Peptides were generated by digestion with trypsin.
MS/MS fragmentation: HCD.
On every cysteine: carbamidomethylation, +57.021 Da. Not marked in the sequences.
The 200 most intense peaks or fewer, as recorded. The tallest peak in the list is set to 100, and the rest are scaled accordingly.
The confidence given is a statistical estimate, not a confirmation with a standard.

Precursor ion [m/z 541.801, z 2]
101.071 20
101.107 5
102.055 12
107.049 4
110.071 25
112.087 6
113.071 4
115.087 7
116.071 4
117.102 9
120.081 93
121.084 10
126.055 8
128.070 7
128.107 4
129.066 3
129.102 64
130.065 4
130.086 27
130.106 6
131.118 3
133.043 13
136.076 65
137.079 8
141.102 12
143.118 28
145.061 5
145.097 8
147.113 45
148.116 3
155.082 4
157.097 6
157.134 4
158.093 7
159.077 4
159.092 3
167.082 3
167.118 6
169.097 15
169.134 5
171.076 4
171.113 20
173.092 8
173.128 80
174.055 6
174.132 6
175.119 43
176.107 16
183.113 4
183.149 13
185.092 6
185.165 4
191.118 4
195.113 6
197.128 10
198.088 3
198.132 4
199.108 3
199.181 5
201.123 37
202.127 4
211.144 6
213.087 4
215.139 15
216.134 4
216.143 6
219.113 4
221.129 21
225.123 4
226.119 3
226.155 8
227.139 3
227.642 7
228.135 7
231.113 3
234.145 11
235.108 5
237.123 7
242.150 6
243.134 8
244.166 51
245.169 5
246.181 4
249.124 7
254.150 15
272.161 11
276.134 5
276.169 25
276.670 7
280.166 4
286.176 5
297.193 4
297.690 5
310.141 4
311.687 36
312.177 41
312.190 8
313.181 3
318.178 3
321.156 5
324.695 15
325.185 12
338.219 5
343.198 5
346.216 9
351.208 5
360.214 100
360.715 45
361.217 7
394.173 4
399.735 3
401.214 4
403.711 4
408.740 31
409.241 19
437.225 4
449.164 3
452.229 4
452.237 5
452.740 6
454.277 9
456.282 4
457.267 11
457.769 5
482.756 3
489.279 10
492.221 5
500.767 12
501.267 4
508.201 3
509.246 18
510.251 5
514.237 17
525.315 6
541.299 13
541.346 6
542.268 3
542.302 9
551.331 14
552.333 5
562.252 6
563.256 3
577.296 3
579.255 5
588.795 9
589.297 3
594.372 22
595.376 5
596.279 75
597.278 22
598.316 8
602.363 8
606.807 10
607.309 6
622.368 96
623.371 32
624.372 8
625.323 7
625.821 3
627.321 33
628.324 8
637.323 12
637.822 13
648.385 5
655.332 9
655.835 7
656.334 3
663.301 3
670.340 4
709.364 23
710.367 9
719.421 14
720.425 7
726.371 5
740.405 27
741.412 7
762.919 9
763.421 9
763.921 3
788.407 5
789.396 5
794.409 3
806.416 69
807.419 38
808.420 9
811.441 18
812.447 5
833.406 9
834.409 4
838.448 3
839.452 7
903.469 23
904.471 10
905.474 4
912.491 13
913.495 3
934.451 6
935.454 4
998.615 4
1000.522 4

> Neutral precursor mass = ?
In daltons, 1081.587, from (m/z − 1.00728) × 2.

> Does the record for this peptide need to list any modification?
No, none.

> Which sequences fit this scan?
GLTALLSDHR
Estimated confidence: very strong

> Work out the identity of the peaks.
y1 (175.119); y2 (312.177); y4 (514.237); y5 (627.321); y6 (740.405); y7 (811.441); y8 (912.491); b2 (171.113); b3 (272.161); b4 (343.198); b5 (456.282); y1-NH3 (158.093); y7-NH3 (794.409); b3-H2O (254.150); b4-H2O (325.185); a2 (143.118); a3 (244.166); immonium H (110.071); immonium R-NH3 (112.087); a3 isotope (245.169); y2 isotope (313.181); y5 isotope (628.324); y6 isotope (741.412); y7 isotope (812.447); y8 isotope (913.495)

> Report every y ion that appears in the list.
y1, y2, y4, y5, y6, y7 and y8.

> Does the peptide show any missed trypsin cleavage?
None.

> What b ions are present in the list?
b2, b3, b4 and b5.

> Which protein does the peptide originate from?
Hemopexin (Hpx, Q91X72), residues 260 to 269.